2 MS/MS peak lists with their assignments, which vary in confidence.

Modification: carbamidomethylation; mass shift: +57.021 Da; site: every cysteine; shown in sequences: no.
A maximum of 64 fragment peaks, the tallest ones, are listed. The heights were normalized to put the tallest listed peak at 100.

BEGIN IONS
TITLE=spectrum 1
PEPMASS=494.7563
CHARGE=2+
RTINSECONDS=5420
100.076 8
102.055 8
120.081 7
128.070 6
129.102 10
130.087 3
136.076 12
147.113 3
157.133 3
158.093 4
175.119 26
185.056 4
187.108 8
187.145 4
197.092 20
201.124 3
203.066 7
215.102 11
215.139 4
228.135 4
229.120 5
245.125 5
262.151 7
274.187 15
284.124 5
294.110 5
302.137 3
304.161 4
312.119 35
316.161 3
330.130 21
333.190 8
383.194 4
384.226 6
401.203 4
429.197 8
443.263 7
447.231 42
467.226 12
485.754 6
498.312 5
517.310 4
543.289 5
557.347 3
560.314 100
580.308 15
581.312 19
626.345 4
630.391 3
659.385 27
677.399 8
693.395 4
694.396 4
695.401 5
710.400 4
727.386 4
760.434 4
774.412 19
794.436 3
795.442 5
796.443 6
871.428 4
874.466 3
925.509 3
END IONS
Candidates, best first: {"(fo)-VSDVLNASR": "80%", "VS(fo)DVLNASR": "5%"}
Same sequence; the site is what is uncertain.
Precursor neutral mass: 987.498 Da
Peak assignments (first sequence): a1 = 100.076; b1 = 128.070; y1-NH3 = 158.093; y1 = 175.119; internal SD-H2O = 185.056; a2 = 187.108; b2-H2O = 197.092; internal SD = 203.066; b2 = 215.102; internal LN = 228.135; y2-NH3 = 245.125; y2 = 262.151; a3 = 302.137; b3-H2O = 312.119; y3-NH3 = 316.161; b3 = 330.130; y3 = 333.190; a4 = 401.203; b4 = 429.197; y4 = 447.231; p-H2O^2+ = 485.754; y5-NH3 = 543.289; y5 = 560.314; y6 = 659.385; y7 = 774.412

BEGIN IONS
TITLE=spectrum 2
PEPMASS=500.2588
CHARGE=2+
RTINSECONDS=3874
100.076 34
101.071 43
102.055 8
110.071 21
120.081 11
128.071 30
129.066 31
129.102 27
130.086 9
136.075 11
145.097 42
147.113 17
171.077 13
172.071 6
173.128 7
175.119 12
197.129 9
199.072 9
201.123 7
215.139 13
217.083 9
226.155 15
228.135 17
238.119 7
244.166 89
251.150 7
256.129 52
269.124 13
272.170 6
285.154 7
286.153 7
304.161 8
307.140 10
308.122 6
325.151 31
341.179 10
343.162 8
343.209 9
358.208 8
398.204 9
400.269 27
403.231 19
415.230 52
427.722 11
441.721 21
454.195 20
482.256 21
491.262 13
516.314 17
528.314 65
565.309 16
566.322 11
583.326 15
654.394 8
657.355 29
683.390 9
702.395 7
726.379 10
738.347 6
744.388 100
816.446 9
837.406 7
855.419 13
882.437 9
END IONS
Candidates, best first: {"(fo)-VQSELGNPK": "90%"}
Molecular formula: C42H70N12O16
Error: -0.2 ppm
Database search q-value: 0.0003
Precursor neutral mass: 998.503 Da
Order not shown by the fragments: none
Peak assignments: a1 = 100.076; imm(Q) = 101.071; imm(E) = 102.055; b1 = 128.071; y1-H2O = 129.102; y1-NH3 = 130.086; y1 = 147.113; internal GN = 172.071; internal SE-H2O = 199.072; internal SE = 217.083; y2-H2O = 226.155; a2 = 228.135; b2-H2O = 238.119; y2 = 244.166; b2 = 256.129; internal GNP = 269.124; internal LGN = 285.154; b3-H2O = 325.151; y3-NH3 = 341.179; b3 = 343.162; y3 = 358.208; y4-NH3 = 398.204; y4 = 415.230; y8-H2O^2+ = 427.722; b4-H2O = 454.195; y5 = 528.314; y6 = 657.355; y7-H2O = 726.379; b7-H2O = 738.347; y7 = 744.388; y8-NH3 = 855.419

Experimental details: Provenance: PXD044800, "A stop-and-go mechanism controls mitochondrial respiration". The origin of the sample is Saccharomyces cerevisiae. Proteins were subjected to digestion with trypsin. MS used: Orbitrap Exploris 480.